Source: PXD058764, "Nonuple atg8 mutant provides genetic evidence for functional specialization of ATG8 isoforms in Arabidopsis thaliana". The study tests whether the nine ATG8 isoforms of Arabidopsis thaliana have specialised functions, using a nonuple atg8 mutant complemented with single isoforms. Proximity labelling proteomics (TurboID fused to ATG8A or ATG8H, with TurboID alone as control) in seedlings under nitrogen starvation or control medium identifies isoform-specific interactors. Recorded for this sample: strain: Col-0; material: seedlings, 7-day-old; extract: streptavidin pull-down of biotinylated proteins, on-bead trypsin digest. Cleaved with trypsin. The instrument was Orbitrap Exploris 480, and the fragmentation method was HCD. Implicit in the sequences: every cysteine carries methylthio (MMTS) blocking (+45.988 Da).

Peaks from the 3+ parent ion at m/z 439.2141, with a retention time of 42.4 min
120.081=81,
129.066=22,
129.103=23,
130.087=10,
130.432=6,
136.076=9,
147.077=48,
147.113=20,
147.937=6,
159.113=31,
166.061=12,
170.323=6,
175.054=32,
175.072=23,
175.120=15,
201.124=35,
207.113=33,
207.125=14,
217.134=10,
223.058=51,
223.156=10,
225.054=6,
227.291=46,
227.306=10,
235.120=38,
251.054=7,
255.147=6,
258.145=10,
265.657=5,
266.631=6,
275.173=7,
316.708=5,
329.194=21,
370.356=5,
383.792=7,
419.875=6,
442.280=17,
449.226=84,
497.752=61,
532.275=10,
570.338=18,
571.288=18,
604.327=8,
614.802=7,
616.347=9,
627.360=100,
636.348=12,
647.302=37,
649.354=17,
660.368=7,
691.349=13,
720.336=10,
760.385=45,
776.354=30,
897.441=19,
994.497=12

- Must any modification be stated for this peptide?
  Negative.

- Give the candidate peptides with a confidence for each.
  SSFPHIDEQQK
Certainty: very high
Other contenders: none close

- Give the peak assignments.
  - imm. F, 120.081
- y1-H2O, 129.103
- y1-NH3, 130.087
- a2, 147.077
- y1, 147.113
- b2, 175.072
- int. PH-CO, 207.125
- int. PH, 235.120
- y2-NH3, 258.145
- y2, 275.173
- y7^2, 449.226
- y8^2, 497.752
- y4, 532.275
- y9^2, 571.288
- y10^2, 614.802
- y5, 647.302
- int. PHIDEQ, 720.336
- y6, 760.385
- y7, 897.441
- y8, 994.497

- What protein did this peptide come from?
  Protein PAT1 homolog (PAT1, Q0WPK4), residues 761 to 771; it is shared, with other genes numbering 3.

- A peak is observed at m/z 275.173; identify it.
  m/z 275.173: y2, the last 2 residues (QK), charge 1+.

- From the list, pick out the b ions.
  b2.